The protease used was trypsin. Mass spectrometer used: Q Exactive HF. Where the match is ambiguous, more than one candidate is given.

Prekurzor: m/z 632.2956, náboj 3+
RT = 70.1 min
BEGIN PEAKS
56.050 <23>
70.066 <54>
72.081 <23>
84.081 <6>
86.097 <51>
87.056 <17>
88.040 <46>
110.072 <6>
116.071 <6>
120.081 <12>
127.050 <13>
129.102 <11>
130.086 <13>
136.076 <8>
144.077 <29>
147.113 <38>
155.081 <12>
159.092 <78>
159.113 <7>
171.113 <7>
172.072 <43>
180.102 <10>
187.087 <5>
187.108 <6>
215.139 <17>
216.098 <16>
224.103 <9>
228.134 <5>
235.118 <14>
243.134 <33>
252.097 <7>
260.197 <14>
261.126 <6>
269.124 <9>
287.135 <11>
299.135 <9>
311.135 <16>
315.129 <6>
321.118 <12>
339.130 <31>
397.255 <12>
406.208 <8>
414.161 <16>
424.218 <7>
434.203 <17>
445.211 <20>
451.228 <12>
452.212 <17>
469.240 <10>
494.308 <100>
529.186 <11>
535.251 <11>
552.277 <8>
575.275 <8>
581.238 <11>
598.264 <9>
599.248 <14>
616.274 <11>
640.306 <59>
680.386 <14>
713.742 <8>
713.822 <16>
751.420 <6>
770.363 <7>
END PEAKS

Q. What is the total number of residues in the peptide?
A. A total of 18 residues.

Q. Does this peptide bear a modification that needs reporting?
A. Yes, it bears oxidation on M6.

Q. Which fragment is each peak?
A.
m/z 70.066: P immonium
m/z 84.081: K-NH3 immonium
m/z 86.097: L/I immonium
m/z 87.056: a1
m/z 88.040: D immonium
m/z 110.072: H immonium
m/z 129.102: y1-H2O
m/z 130.086: y1-NH3
m/z 144.077: a2
m/z 147.113: y1
m/z 155.081: int GP
m/z 159.092: W immonium
m/z 172.072: b2
m/z 235.118: int PH
m/z 252.097: b3-NH3
m/z 260.197: y2
m/z 261.126: int LM[+15.9949]
m/z 269.124: b3
m/z 299.135: int PGGS
m/z 339.130: b4-NH3
m/z 397.255: y3
m/z 414.161: int PGGSD
m/z 445.211: int PSLM[+15.9949]
m/z 451.228: b5-H2O
m/z 452.212: b5-NH3
m/z 469.240: b5
m/z 494.308: y4
m/z 529.186: int PGGSDD
m/z 552.277: b6-CH4SO
m/z 575.275: y16(3+)
m/z 598.264: b6-H2O
m/z 599.248: b6-NH3
m/z 616.274: b6
m/z 640.306: y12(2+)
m/z 680.386: y5
m/z 713.822: y13(2+)
m/z 751.420: y6

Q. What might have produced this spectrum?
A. NGPSLM[+15.9949]PGGSDDAWPHIK (0.99)